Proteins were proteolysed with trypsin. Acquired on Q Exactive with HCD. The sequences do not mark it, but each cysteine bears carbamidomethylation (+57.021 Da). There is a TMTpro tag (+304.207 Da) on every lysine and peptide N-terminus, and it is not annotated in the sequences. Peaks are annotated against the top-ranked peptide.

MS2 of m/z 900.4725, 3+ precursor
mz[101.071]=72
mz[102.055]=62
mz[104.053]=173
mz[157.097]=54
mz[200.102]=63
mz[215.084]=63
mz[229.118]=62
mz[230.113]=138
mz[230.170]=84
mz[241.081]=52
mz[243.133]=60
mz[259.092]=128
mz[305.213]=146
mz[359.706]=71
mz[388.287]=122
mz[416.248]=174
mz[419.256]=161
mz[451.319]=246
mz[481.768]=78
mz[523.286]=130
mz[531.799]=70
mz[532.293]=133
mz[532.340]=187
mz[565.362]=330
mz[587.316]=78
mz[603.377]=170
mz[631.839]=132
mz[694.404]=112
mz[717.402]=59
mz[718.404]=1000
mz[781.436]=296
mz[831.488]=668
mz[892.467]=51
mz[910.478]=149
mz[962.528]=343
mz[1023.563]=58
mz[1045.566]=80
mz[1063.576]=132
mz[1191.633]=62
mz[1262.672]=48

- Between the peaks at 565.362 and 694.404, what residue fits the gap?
  The step is 129.042; glutamate (E) has residue mass 129.043 and matches it.

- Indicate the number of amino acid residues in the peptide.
  Number of residues: 19.

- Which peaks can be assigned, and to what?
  [(451.32, "y1 +K"), (565.36, "y2 +N"), (694.40, "y3 +E"), (781.44, "y4 +S"), (910.48, "y5 +E"), (1023.56, "y6 +L"), (419.26, "b1 +N"), (532.34, "b2 +I"), (603.38, "b3 +A"), (718.40, "b4 +D"), (831.49, "b5 +L"), (962.53, "b6 +M"), (1063.58, "b7 +T"), (1191.63, "b8 +Q"), (1262.67, "b9 +A"), (892.47, "y5-18"), (1045.57, "b7-18"), (157.10, "internal-GV"), (200.10, "internal-QA"), (229.12, "internal-DL"), (230.11, "internal-TQ"), (241.08, "internal-EE-18"), (243.13, "internal-EL"), (259.09, "internal-EE"), (101.07, "imm. Q"), (102.06, "imm. E"), (104.05, "imm. M"), (305.21, "tag ion")]

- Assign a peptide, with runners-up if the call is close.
  NIADLMTQAGVEELESENK (99%)

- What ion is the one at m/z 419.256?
  m/z 419.256 is labelled b1, which refers to the first residue (N), charge 1+.